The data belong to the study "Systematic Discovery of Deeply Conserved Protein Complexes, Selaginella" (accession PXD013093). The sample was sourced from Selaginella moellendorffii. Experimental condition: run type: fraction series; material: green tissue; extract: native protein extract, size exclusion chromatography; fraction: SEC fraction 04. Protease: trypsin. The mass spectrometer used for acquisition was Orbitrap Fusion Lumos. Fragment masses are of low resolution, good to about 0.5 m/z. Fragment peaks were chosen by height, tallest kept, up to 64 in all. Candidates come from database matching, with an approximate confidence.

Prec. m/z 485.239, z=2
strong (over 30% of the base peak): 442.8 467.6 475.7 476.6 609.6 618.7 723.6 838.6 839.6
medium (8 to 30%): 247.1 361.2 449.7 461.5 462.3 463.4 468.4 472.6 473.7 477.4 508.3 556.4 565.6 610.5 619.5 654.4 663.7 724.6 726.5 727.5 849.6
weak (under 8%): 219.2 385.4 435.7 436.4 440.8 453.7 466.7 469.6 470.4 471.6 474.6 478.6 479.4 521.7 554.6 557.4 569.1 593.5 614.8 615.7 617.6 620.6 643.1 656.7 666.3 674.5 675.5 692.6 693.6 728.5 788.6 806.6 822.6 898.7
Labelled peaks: 476.6 is parent-18^2 | 723.6 is y6 | 838.6 is y7 | 839.6 is y7 M+1 | 609.6 is y5 | 724.6 is y6 M+1 | 462.3 is y4 | 247.1 is b2 | 361.2 is b3 or y3 | 610.5 is y5 M+1 | 463.4 is y4 M+1 | 508.3 is b4 | 219.2 is a2 | 806.6 is b7-17
Putative peptide: MDNFTTIK - 98%
Mods: none
Backbone bonds with an ion: 4 of 7
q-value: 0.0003
Observed mass: 968.463 Da